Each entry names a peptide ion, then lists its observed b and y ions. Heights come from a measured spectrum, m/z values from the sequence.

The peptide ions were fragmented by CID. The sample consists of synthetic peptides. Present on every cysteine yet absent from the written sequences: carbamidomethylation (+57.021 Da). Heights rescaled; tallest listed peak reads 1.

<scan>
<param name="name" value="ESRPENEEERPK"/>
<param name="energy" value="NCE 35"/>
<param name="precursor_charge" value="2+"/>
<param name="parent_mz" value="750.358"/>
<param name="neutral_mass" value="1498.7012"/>
<masses>357.164 373.183 470.236 529.309 550.728 564.270 599.278 628.779 658.352 677.305 685.837 713.321 842.364 901.437 971.406 1100.449 1127.533 1256.550</masses>
<heights>0.02 0.03 0.01 0.21 0.01 0.09 0.09 0.15 0.10 0.24 1.00 0.01 0.04 0.08 0.21 0.05 0.09 0.01</heights>
<annotation>"b6(2+)" "b3" "b4" "y4" "b9(2+)" "y9(2+)" "b5" "b10(2+)" "y5" "b11(2+)" "y11(2+)" "b6" "b7" "y7" "b8" "b9" "y9" "b10"</annotation>
</scan>

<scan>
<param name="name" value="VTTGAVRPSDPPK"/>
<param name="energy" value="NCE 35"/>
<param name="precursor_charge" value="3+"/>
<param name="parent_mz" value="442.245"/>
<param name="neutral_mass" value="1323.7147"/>
<masses>147.113 171.113 201.123 244.166 272.142 302.171 341.218 343.203 359.193 391.730 398.719 430.230 448.253 483.772 492.759 512.283 529.298 541.285 562.807 589.812 613.330 640.330 685.399 796.431 895.500 984.511</masses>
<heights>0.01 0.01 0.04 0.01 0.01 0.01 0.22 0.01 0.01 0.01 0.01 1.00 0.01 0.09 0.09 0.04 0.01 0.01 0.38 0.01 0.06 0.01 0.01 0.01 0.01 0.01</heights>
<annotation>"y1" "y3(2+)" "b2" "y2" "y5(2+)" "b3" "y3" "b7(2+)" "b4" "b8(2+)" "y7(2+)" "b5" "y8(2+)" "y9(2+)" "b10(2+)" "y10(2+)" "b6" "b11(2+)" "y11(2+)" "b12(2+)" "y12(2+)" "y6" "b7" "y7" "y8" "b10"</annotation>
</scan>

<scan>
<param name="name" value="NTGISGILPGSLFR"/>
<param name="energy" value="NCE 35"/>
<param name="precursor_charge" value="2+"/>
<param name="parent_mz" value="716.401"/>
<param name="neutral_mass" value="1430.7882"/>
<masses>216.098 273.119 322.187 386.203 395.235 435.271 473.235 480.287 522.303 523.803 530.257 579.325 580.345 608.856 643.341 659.380 676.378 756.425 789.462 853.478 902.546 910.499 959.567 997.531 1046.599 1110.615 1159.683 1216.705 1257.684</masses>
<heights>0.04 0.05 0.02 0.10 0.01 0.02 0.06 0.01 0.02 0.01 0.02 0.03 0.01 0.06 0.14 0.03 1.00 0.22 0.53 0.01 0.08 0.01 0.22 0.02 0.59 0.02 0.02 0.06 0.01</heights>
<annotation>"b2" "b3" "y2" "b4" "y7(2+)" "y3" "b5" "y9(2+)" "y4" "y10(2+)" "b6" "y5" "y11(2+)" "y12(2+)" "b7" "y13(2+)" "y6" "b8" "y7" "b9" "y8" "b10" "y9" "b11" "y10" "b12" "y11" "y12" "b13"</annotation>
</scan>

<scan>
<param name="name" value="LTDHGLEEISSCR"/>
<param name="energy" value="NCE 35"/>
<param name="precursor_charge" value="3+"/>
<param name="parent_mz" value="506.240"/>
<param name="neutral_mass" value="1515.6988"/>
<masses>168.078 175.119 211.594 215.139 234.116 255.110 262.627 311.652 319.169 330.166 335.150 376.174 383.690 422.182 440.695 448.211 467.225 497.237 509.214 524.246 525.748 548.269 591.786 594.277 622.298 637.330 651.791 671.801 702.315 751.340 766.373 880.383 895.416 993.467 1008.500 1050.488 1095.532</masses>
<heights>0.01 0.10 0.01 0.05 0.01 0.19 0.01 0.32 0.03 0.01 0.23 0.07 0.12 0.97 0.08 0.61 0.03 0.09 0.07 0.02 0.06 0.41 0.04 0.01 0.39 0.14 0.08 0.02 0.07 0.12 0.24 0.02 1.00 0.01 0.12 0.01 0.01</heights>
<annotation>"y2(2+)" "y1" "y3(2+)" "b2" "b4(2+)" "y4(2+)" "b5(2+)" "y5(2+)" "b6(2+)" "b3" "y2" "y6(2+)" "b7(2+)" "y3" "y7(2+)" "b8(2+)" "b4" "y8(2+)" "y4" "b5" "y9(2+)" "b10(2+)" "b11(2+)" "y10(2+)" "y5" "b6" "y11(2+)" "b12(2+)" "y12(2+)" "y6" "b7" "y7" "b8" "y8" "b9" "y9" "b10"</annotation>
</scan>